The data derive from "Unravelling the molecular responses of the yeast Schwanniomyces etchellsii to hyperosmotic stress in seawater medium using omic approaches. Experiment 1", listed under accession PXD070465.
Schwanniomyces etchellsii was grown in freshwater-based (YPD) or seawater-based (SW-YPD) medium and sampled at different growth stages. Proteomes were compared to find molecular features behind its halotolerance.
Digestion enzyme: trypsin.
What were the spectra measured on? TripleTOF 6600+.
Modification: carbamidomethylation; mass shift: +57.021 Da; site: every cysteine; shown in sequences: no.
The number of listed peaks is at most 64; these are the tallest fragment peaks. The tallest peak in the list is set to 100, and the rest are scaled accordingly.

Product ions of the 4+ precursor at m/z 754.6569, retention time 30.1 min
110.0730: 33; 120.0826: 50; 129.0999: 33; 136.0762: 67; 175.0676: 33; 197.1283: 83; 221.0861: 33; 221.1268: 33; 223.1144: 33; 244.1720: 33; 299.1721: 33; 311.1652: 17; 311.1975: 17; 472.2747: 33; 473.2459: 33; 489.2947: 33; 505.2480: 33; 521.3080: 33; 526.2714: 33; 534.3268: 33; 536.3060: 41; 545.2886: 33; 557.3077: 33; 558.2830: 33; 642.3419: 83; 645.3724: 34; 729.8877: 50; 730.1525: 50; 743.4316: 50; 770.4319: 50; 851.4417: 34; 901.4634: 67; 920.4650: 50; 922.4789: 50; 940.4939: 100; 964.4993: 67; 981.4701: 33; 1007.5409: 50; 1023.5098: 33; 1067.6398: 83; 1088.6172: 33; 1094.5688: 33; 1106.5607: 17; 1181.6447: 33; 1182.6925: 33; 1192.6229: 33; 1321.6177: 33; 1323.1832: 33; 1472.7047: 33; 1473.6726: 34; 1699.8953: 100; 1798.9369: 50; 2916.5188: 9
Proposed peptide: VPFLDKQFLEVCMNINPEDKLIKPK (confidence 0.90)
Precursor mass error: +0.4 ppm
Backbone bonds with an ion: 9 of 24
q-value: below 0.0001
Order not shown by the fragments: F3-Q7, F8-L9, M13-N16, E18-K25
Ions assigned:
- y23 3+, 940.4939
- y14, 1699.8953
- b2, 197.1283
- y9, 1067.6398
- y16 2+, 964.4993
- imm(F), 120.0826
- b12-H2O 2+, 729.8877
- y13 2+, 770.4319
- y15, 1798.9369
- b9-NH3 2+, 536.3060
- y9 2+, 534.3268
- b17 2+, 1023.5098
- b9, 1088.6172
- y18 2+, 1094.5688
- y24, 2916.5188